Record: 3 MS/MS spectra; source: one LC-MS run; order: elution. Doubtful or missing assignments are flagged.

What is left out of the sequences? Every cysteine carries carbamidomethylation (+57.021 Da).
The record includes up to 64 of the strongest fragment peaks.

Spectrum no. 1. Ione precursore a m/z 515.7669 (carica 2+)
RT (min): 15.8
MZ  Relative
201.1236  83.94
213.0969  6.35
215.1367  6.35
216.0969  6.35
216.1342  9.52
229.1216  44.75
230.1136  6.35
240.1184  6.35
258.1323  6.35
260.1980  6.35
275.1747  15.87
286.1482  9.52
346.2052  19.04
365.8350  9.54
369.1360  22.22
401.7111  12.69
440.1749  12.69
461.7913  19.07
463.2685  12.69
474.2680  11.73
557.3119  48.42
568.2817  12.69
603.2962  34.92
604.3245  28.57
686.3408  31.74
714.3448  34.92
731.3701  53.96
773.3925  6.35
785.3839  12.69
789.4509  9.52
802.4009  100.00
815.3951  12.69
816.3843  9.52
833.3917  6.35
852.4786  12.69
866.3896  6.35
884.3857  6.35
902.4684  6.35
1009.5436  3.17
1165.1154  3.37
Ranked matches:
1) DLAQEQAQK - 0.60
Precursor neutral mass: 1029.519 Da
Peak identities:
ion	m/z
y7	802.4009
a2	201.1236
y6	731.3701
b2	229.1216
y6-NH3	714.3448
y3	346.2052
y2	275.1747
y7^2	401.7111
y7-NH3	785.3839
y4	474.2680
b8-H2O	866.3896

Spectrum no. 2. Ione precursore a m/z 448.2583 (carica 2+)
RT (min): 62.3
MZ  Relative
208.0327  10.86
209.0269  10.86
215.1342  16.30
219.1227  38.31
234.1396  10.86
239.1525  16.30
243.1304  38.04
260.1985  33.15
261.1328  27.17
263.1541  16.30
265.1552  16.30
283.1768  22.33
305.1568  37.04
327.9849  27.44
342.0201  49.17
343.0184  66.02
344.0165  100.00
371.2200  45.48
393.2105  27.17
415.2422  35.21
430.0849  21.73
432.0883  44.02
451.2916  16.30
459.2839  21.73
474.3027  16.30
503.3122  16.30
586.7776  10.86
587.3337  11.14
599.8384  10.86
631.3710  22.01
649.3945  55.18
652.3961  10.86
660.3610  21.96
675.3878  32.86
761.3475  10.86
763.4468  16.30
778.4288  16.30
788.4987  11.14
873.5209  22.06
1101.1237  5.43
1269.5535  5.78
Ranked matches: no peptide assigned
Precursor neutral mass: 894.502 Da

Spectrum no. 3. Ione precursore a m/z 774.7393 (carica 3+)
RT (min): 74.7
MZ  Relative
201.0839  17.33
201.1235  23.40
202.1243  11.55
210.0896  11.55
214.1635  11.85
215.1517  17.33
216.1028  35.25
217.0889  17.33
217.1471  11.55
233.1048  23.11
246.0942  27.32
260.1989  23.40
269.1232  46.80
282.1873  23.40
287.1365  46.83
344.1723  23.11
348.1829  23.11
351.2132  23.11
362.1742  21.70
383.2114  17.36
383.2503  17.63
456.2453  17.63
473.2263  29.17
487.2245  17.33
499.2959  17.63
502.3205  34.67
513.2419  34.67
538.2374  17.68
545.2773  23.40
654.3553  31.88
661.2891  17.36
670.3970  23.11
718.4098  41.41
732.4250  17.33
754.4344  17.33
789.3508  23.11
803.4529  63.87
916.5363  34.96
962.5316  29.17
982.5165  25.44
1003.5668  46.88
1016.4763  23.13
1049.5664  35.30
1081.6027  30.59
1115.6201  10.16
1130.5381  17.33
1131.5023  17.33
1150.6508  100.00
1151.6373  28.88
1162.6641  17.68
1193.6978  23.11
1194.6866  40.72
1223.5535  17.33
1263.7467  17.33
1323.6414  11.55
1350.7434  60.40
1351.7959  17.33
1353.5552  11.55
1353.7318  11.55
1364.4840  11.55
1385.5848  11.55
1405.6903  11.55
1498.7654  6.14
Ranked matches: none found
Precursor neutral mass: 2321.196 Da

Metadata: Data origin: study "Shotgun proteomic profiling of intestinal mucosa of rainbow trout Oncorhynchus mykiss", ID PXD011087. Material from Oncorhynchus mykiss was analysed. The sample: material: posterior intestinal mucosa; treatment: mock exposure (sterile tryptic soya broth); time: 3 days post exposure; extract: FASP tryptic digest. enzyme=trypsin. Tandem mass spectra were obtained on TripleTOF 5600.